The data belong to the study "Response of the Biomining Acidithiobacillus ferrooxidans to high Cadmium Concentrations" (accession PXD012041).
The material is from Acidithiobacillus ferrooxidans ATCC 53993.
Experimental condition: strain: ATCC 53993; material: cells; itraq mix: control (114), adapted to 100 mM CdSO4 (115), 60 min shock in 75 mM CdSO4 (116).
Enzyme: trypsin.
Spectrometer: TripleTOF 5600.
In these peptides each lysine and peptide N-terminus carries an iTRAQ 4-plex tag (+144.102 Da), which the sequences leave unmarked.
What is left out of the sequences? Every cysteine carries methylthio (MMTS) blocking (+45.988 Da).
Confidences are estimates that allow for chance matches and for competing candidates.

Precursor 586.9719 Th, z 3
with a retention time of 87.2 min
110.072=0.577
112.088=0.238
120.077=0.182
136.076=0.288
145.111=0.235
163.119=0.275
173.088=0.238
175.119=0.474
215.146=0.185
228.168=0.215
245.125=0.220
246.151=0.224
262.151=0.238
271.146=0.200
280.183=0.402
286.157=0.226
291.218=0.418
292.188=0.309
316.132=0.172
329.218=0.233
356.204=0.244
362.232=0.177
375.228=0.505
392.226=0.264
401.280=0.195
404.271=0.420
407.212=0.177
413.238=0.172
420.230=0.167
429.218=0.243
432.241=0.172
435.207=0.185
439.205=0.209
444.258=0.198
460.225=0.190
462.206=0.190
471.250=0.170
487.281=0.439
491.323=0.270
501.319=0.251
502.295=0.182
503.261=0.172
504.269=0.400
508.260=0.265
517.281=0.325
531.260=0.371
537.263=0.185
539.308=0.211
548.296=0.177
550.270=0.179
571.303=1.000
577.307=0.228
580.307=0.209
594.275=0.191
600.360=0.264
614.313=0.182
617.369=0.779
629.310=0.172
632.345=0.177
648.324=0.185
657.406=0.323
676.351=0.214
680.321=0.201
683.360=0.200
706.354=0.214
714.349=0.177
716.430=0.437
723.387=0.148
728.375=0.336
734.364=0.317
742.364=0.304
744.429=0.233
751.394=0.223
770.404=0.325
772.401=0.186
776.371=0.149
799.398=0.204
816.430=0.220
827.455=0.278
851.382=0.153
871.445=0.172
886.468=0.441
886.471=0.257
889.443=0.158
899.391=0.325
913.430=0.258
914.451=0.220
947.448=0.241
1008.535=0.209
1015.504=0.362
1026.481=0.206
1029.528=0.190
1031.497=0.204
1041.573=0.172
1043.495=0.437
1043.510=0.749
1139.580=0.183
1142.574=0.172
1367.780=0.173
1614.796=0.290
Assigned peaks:
112.088	Imm-R-NH3
136.076	Imm-Y
145.111	cleaved tag
175.119	y1
245.125	y2-NH3
262.151	y2
286.157	b4-NH3++
375.228	y3
504.269	y4
571.303	b4-NH3
577.307	y9-H2O++
617.369	y5
716.430	y6
723.387	a5
734.364	b5-NH3
751.394	b5
772.401	y12++
827.455	y7-H2O
914.451	b6
1008.535	y8
1015.504	a7
1026.481	b7-NH3
1043.495	b7
1142.574	b8
ID: ATRDYYEVLEISR (0.99)
Precursor mass error: -7.5 ppm
Explained intensity: 30%
Bond coverage: 9 of 12
Source protein: Chaperone protein DnaJ (dnaJ, B5ENA2)
Position in protein: 2-14